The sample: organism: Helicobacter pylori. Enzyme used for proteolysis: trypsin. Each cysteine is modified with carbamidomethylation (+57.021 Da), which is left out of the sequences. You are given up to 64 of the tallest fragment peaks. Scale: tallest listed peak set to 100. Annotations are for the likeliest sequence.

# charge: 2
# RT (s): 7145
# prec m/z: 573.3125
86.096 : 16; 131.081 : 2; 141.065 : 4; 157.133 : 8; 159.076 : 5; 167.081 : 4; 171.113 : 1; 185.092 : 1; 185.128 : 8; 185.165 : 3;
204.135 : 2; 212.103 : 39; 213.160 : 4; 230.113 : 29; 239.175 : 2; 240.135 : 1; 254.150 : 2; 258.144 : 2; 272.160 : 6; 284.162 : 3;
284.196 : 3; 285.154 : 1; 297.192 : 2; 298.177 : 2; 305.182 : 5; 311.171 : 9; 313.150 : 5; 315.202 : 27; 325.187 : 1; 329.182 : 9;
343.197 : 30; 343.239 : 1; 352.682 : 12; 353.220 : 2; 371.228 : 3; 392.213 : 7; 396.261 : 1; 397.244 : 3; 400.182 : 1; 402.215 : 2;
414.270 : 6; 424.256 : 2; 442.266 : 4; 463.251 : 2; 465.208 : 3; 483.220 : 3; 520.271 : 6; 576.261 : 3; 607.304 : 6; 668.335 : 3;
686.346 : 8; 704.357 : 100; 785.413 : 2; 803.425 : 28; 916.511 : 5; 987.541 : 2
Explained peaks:
- 204.135: y2 +GK
- 305.182: y3 +T
- 392.213: y4 +S
- 463.251: y5 +A
- 520.271: y6 +G
- 607.304: y7 +S
- 704.357: y8 +P
- 352.682: y8++
- 803.425: y9 +V
- 402.215: y9++
- 916.511: y10 +I
- 987.541: y11 +A
- 159.076: b2 +AS
- 230.113: b3 +A
- 343.197: b4 +I
- 442.266: b5 +V
- 686.346: y8-H2O
- 785.413: y9-H2O
- 141.065: b2-H2O
- 212.103: b3-H2O
- 325.187: b4-H2O
- 424.256: b5-H2O
- 131.081: a2
- 315.202: a4
- 414.270: a5
- 157.133: int. AI-CO
- 167.081: int. PS-H2O
- 185.092: int. PS
- 185.128: int. AI
- 185.165: int. IV-CO
- 213.160: int. IV
- 254.150: int. SAI-H2O
- 272.160: int. SAI
- 284.162: int. VPS
- 284.196: int. AIV
- 313.150: int. PSGA
- 371.228: int. SAIV
- 397.244: int. IVPS
- 400.182: int. PSGAS
- 86.096: immonium L/I
Rank 1: ASAIVPSGASTGK
Match confidence: 99%
Close rivals: none
Modified residues: none | Calculated mass: 1144.6088 Da | Precursor mass error: +1.4 ppm | Bonds covered: 10 of 12 | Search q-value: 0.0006